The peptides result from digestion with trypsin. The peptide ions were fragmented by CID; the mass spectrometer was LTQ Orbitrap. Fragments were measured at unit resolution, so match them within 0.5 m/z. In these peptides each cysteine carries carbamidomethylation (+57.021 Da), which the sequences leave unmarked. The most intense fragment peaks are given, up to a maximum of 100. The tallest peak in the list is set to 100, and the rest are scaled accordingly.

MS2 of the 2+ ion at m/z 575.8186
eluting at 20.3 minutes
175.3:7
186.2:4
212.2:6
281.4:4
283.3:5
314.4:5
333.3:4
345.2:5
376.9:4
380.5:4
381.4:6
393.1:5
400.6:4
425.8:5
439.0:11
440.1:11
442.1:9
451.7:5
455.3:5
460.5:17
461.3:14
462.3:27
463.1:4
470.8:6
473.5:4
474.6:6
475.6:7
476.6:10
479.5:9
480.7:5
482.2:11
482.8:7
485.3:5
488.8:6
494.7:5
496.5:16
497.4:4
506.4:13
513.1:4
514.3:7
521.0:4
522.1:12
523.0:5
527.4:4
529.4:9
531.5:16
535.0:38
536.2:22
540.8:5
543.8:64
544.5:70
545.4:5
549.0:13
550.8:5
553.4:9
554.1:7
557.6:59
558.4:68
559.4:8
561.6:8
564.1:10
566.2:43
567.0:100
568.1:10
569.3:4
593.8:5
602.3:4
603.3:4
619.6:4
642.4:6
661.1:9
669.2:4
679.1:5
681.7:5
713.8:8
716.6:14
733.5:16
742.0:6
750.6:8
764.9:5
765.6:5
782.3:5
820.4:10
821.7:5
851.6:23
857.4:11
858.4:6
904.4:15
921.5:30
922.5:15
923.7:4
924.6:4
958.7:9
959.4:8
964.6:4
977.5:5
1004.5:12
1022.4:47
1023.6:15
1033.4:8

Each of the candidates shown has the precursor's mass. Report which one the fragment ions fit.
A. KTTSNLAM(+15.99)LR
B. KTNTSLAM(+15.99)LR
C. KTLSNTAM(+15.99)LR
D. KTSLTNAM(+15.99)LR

A; KTTSNLAM(+15.99)LR. Count the b and y ions that match: 10 for A, 8 for B, 8 for C and 8 for D.

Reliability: 99%
Ion assignments: y(1) (175.3); y(4) (506.4); y(6) (733.5); y(7) (820.4); y(8) (921.5); y(8) 2+ (461.3); y(9) (1022.4); y(9)-H2O (1004.5); b(2)-H2O (212.2); b(5)-H2O (514.3); b(9)-H2O (958.7); b(9)-NH3 (959.4); precursor-H2O 2+ (567.0); y(8) isotope (922.5); y(9) isotope (1023.6)